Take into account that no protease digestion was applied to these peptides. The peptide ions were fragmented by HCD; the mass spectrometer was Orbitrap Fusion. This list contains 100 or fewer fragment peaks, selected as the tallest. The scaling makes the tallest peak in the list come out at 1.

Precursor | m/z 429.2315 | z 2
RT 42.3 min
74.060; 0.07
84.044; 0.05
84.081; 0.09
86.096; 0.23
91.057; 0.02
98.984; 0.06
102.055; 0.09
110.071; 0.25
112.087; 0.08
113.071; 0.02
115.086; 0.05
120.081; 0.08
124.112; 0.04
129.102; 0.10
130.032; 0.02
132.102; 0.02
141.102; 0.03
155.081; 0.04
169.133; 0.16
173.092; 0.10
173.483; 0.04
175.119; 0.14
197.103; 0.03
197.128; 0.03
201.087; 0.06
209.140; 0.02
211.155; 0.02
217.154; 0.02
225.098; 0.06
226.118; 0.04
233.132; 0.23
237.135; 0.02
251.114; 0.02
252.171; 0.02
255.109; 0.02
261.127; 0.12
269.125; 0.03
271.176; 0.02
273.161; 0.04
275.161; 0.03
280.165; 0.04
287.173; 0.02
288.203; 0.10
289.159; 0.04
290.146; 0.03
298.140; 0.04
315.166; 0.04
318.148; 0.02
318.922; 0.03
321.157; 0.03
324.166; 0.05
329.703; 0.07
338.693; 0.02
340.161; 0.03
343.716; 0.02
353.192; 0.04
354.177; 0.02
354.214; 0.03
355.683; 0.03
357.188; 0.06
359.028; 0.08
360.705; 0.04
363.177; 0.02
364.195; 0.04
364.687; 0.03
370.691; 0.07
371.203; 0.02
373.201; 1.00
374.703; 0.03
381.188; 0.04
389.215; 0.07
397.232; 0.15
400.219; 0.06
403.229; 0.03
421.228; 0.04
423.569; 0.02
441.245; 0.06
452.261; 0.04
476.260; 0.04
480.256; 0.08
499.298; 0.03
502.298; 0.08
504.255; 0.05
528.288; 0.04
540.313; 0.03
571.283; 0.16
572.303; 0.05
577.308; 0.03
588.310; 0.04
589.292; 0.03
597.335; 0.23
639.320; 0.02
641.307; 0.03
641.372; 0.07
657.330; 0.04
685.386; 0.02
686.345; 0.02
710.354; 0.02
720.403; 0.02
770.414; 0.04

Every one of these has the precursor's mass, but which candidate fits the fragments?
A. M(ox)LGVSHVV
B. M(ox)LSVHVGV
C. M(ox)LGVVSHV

A. b and y ions matched: 10 for A, 3 for B and 6 for C.

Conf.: confident, 99%
Ions assigned:
110.071  H immonium
233.132  a(2)
86.096  L/I immonium
597.335  y(6)
397.232  precursor-CH4SO(2+)
261.127  b(2)
370.691  b(7)(2+)
441.245  y(4)
324.166  int VSH
381.188  int GVSH
641.307  b(6)
577.308  b(6)-CH4SO
540.313  y(5)
197.128  b(2)-CH4SO
321.157  b(6)(2+)
354.214  y(3)
318.148  b(3)
217.154  y(2)